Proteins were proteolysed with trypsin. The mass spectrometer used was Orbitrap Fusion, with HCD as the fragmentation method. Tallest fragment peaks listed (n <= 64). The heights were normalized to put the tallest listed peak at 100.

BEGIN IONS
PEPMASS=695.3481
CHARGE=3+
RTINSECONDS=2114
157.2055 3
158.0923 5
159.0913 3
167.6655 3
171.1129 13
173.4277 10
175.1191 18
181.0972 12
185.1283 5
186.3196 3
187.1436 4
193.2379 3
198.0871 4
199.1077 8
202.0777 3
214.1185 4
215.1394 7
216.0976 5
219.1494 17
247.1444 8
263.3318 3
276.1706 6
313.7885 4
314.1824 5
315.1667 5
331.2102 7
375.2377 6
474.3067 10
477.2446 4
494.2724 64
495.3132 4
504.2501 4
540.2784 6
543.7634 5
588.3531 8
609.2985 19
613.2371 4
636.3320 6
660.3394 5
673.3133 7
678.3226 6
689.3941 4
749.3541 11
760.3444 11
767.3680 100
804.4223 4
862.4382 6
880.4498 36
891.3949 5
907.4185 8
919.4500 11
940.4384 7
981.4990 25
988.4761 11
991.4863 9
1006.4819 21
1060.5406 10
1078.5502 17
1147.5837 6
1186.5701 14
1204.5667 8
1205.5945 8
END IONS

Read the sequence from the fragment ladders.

Precursor record: m/z 695.3481 | charge 3+ | neutral mass 2083.022 Da.

y ladder from the C-terminus, baseline water + proton = 19.018:
y1 175.1191: +156.1013 = R
y ion 331.2102: +156.0911 = a gap that may be R, or G + V (this step gives no order)
y ion 494.2724: +163.0622 = Y
y ion 609.2985: +115.0261 = D
y ion 767.3680: +158.0695 = a gap that may be A + S, or G + T (this step gives no order)
y ion 880.4498: +113.0818 = L/I
y ion 981.4990: +101.0492 = T
y ion 1078.5502: +97.0512 = P
From the final y ion to the whole peptide (MH+): 1005.48 = unidentified residues

From a start of one proton (1.007), the b ions read from the N-terminal end:
b2 247.1444: +246.1371 = a gap that may be F + V (this step gives no order)
b3 375.2377: +128.0933 = K
b4 474.3067: +99.0690 = V
b5 588.3531: +114.0464 = N
b6 689.3941: +101.0410 = T
b7 804.4223: +115.0282 = D
b8 919.4500: +115.0277 = D
b9 1006.4819: +87.0319 = S

Putting the steps together: [gap 246.1371]KVNTDDSPTL[gap 158.0695]DY[gap 156.0911]R. This is not a full sequence. L stands for leucine or isoleucine, which have the same mass.

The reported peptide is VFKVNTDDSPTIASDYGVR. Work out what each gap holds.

VF accounts for the 246.1371 gap (calc. 246.137).
AS accounts for the 158.0695 gap (calc. 158.069).
GV accounts for the 156.0911 gap (calc. 156.090).
The peptide's calculated mass is 2083.022 Da.

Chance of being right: 99%
What each peak is:
mz,ion
175.12,y1
331.21,y3
494.27,y4
609.30,y5
767.37,y7
880.45,y8
981.50,y9
1078.55,y10
247.14,b2
375.24,b3
474.31,b4
588.35,b5
689.39,b6
804.42,b7
919.45,b8
1006.48,b9
158.09,y1-NH3
314.18,y3-NH3
477.24,y4-NH3
678.32,y6-H2O
749.35,y7-H2O
862.44,y8-H2O
1060.54,y10-H2O
1147.58,y11-H2O
988.48,b9-H2O
543.76,b10-NH3(2+)
1186.57,b11-H2O
219.15,a2
171.11,int(PT-CO)
181.10,int(PT-H2O)
185.13,int(IA)
187.14,int(TI-CO)
198.09,int(NT-H2O)
199.11,int(PT)
214.12,int(VN)
215.14,int(TI)
216.10,int(NT)
276.17,int(FK)
315.17,int(VNT)